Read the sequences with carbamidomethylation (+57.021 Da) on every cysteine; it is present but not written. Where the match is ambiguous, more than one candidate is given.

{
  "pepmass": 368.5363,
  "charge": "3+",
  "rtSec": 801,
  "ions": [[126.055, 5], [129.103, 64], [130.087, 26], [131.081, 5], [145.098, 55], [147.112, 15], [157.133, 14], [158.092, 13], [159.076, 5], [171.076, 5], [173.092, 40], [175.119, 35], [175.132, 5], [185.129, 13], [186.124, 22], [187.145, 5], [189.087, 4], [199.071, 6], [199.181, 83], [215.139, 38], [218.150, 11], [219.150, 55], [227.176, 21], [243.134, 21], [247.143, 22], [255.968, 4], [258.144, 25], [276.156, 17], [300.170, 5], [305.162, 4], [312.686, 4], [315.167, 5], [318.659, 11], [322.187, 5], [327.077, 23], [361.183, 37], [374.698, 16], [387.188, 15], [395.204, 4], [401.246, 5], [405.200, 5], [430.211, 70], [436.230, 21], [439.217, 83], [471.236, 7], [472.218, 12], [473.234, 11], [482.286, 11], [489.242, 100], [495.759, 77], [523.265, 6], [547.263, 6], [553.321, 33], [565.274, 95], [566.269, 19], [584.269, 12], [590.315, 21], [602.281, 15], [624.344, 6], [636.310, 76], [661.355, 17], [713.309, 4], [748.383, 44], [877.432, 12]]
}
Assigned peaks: y1-H2O 129.103, y1-NH3 130.087, y1 147.112, a2 199.181, b2 227.176, y2-H2O 258.144, y2 276.156, int. GKE 315.167, y7²⁺ 374.698, y3-H2O 387.188, y3 405.200, y8-H2O²⁺ 430.211, y8²⁺ 439.217, y9²⁺ 495.759, y5 590.315, y6 661.355, y7 748.383, y8 877.432
Plausible peptides:
1. LLESAGKEEK (0.99)
Modifications: none; Calculated mass: 1102.5870 Da; Precursor mass error: +0.1 ppm; Matched intensity: 40%; Bond coverage: 8 of 9; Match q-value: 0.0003; From protein: ATP synthase F(1) complex catalytic subunit beta, mitochondrial (atp5f1b, Q55CS9); Protein's organism: Dictyostelium discoideum; Order not fixed by the main ion series: G6-K7

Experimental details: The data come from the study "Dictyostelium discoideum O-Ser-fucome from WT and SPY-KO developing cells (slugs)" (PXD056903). Sample organism: Dictyostelium discoideum. Cleaved with trypsin. The peptide ions were fragmented by HCD; the mass spectrometer was Q Exactive Plus.